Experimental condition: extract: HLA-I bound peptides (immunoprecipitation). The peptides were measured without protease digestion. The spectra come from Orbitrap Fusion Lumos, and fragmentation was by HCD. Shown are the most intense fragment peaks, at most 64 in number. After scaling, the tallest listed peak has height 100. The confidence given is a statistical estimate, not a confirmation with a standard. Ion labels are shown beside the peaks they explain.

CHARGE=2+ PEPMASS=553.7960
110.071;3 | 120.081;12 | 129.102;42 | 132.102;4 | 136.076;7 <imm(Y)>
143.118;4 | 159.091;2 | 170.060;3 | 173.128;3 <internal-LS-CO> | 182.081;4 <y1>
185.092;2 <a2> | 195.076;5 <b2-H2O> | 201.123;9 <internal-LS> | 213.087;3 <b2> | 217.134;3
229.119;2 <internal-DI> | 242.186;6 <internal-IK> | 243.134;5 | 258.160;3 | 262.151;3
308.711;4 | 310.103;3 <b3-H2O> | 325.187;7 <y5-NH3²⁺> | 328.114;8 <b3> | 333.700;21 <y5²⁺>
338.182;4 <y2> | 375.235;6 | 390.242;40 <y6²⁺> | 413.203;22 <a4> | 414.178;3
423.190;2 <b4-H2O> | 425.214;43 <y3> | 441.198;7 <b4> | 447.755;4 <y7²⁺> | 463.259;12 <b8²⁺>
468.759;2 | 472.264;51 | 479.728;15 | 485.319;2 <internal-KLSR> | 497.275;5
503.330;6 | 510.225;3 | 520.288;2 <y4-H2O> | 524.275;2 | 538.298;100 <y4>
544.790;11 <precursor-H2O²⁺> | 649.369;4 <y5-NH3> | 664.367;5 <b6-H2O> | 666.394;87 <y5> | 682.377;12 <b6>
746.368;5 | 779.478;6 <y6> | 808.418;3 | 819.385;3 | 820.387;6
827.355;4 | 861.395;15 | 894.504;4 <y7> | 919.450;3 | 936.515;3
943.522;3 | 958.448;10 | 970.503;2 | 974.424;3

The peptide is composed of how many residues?
9 amino acid residues.

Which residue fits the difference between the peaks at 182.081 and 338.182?
Delta = 156.101; match: arginine (R) (residue mass 156.101).

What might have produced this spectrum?
1. [-17.0265]-QTDIKLSRY: near certain, 99%